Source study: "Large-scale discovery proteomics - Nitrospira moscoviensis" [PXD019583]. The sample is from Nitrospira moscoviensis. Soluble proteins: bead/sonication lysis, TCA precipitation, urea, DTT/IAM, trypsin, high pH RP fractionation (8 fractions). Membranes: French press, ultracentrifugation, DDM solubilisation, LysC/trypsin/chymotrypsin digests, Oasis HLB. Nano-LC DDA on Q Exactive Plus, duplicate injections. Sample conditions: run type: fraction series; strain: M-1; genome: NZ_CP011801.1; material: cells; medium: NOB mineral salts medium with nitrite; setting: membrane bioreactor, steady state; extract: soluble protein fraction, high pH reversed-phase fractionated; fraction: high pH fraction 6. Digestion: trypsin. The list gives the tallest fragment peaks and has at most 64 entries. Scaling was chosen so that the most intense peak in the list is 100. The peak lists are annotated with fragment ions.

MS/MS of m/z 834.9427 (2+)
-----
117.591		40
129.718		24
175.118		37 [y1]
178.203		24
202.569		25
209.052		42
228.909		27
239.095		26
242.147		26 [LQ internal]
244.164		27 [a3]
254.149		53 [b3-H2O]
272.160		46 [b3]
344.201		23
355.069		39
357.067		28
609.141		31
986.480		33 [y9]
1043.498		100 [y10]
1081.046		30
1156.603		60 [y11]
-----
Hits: {"AVTLQLGHGC(+57.02)SVTAVR": "highly likely"}
Modified residues: carbamidomethylation on C10
Chemical formula: C70H121N23O22S
Calculated mass: 1667.8777 Da
Protein: Acetate kinase (ackA, A0A0K2GDC4)
Location: 200-215
Taxon: Nitrospira moscoviensis